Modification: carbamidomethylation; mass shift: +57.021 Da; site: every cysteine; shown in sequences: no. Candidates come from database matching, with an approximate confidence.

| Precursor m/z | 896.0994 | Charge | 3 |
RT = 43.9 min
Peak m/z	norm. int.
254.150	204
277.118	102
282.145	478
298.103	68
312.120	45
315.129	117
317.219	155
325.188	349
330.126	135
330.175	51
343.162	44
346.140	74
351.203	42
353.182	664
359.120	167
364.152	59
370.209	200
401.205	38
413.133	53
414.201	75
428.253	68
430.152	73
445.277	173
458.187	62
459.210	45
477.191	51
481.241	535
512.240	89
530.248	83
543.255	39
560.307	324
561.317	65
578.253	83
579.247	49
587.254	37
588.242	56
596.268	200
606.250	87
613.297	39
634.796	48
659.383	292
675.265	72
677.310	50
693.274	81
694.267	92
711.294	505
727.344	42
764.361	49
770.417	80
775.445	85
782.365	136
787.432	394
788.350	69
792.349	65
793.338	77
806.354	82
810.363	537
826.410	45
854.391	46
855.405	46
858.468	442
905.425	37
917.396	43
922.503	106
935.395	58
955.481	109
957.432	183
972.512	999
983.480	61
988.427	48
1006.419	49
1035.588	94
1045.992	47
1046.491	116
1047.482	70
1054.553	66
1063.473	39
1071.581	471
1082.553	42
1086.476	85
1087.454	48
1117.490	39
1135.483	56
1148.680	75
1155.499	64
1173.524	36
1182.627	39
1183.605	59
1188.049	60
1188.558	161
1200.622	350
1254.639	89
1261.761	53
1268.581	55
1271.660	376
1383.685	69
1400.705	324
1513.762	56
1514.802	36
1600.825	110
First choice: (pyro)-QGLAQDDVFESIEAEVNAQVDQAVK
Probability: 99%
Elemental formula: C115H180N30O44
Error: -0.2 ppm
Matched intensity: 74%
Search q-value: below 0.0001
From protein: Pyruvate dehydrogenase E1 component subunit alpha (pdhA, Q1D8Y8)
Position in protein: 294-318
Neutral mass: 2685.276 Da
Order not shown by the fragments: Q1-L3, S11-I12, Q19-V20, A23-K25
Ion assignments: 317.219 is y3+ +AVK, 445.277 is y4+ +Q, 560.307 is y5+ +D, 787.432 is y7+ +QV, 858.468 is y8+ +A, 972.512 is y9+ +N, 1071.581 is y10+ +V, 1200.622 is y11+ +E, 1271.660 is y12+ +A, 1400.705 is y13+ +E, 1600.825 is y15+ +SI, 282.145 is b3+ +(pyro)-QGL, 353.182 is b4+ +A, 481.241 is b5+ +Q, 596.268 is b6+ +D, 711.294 is b7+ +D, 810.363 is b8+ +V, 957.432 is b9+ +F, 1086.476 is b10+ +E, 428.253 is y4-NH3+, 955.481 is y9-NH3+, 1054.553 is y10-NH3+, 1183.605 is y11-NH3+, 1254.639 is y12-NH3+, 1383.685 is y13-NH3+, 578.253 is b6-H2O+, 579.247 is b6-NH3+, 694.267 is b7-NH3+, 792.349 is b8-H2O+, 793.338 is b8-NH3+, 1155.499 is b11-H2O+, 1268.581 is b12-H2O+, 254.150 is a3+, 325.188 is a4+, 782.365 is a8+, 277.118 is int FE, 315.129 is int AQD, 343.162 is int EVN, 346.140 is int FES-H2O, 359.120 is int QDD, 364.152 is int FES, 370.209 is int GLAQ, 401.205 is int SIEA, 414.201 is int AEVN, 458.187 is int QDDV, 459.210 is int ESIE

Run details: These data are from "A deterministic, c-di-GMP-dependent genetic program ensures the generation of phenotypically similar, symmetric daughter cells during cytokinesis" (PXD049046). The analysed material came from Myxococcus xanthus. Recorded for this sample: material: cells; treatment: biotin 100 µM and cephalexin 35 µg/ml; time: 4 h; medium: 1% CTT liquid medium; extract: streptavidin enrichment of biotinylated proteins, on-bead tryptic digest. The peptides come from proteins digested with trypsin. Run on Orbitrap Exploris 480, fragmented with HCD.